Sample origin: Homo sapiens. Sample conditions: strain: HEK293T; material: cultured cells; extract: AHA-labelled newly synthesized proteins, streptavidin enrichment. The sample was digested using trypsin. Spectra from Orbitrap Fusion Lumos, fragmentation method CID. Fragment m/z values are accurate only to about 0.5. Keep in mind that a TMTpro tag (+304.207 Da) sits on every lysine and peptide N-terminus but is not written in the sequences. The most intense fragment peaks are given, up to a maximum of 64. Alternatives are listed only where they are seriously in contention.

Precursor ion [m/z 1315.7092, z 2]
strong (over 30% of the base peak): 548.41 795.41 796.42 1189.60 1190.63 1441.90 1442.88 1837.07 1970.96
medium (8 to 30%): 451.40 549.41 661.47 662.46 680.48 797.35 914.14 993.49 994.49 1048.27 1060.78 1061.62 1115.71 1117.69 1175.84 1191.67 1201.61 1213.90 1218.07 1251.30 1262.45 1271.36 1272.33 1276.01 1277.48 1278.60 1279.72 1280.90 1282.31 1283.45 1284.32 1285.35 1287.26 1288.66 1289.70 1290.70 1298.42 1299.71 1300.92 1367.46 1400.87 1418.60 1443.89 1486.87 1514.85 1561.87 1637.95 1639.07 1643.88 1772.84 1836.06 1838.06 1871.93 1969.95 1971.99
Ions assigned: y1 +K 451.40, y2 +P 548.41, y3 +L 661.47, y7 1117.69, y10 +PNI 1441.90, y12 +PV 1637.95, y14 +PT 1836.06, b3 +DME 680.48, b4 +D 795.41, b6 +PT 993.49, b8 +PV 1189.60, b15 1969.95, y2 iso1 549.41, y3 iso1 662.46, b4 iso1 796.42, b6 iso1 994.49
Proposed sequence: DMEDPTPVPNIEEVVLPK
How sure: 0.99
Could also be: nothing close
Precursor mass error: -5.0 ppm
Share of listed intensity explained: 36%
Bonds covered: 8 of 17
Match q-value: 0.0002
Precursor neutral mass: 2629.404 Da
Order not shown by the fragments: D1-E3, P5-T6, P7-V8, P9-I11, E12-V15